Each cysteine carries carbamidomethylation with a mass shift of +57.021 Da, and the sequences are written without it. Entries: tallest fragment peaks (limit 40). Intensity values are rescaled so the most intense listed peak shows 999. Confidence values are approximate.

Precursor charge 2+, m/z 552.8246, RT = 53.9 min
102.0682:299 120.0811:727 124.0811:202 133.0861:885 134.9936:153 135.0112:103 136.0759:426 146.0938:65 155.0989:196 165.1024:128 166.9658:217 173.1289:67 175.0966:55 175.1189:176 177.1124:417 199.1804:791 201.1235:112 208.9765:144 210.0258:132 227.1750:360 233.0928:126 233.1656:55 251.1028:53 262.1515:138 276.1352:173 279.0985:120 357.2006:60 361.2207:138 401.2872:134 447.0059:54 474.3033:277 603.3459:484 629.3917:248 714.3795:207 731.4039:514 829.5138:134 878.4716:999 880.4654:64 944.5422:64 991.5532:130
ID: LLFQELVSR
Confidence: very high
Chemical formula: C51H85N13O14
Error: +0.7 ppm
Bonds covered: 8 of 8
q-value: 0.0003
Protein: Treslin (Ticrr, Q8BQ33)
Location: 377-385
Organism: Mus musculus
Measured neutral mass: 1103.635 Da
Annotated peaks: 175.1189 y1, 262.1515 y2, 361.2207 y3, 474.3033 y4, 603.3459 y5, 731.4039 y6, 878.4716 y7, 991.5532 y8, 227.1750 b2, 714.3795 y6-NH3, 357.2006 y6-H2O²⁺, 199.1804 a2, 276.1352 internal FQ, 120.0811 imm. F

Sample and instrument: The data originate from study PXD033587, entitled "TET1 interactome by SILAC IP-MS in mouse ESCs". The sample comes from Mus musculus. Sample details: material: embryonic stem cells; silac mix: Tet1 FLAG IP (light) vs empty vector IP (heavy). The proteins underwent trypsin digestion. Which instrument and fragmentation? LTQ Orbitrap Velos and HCD.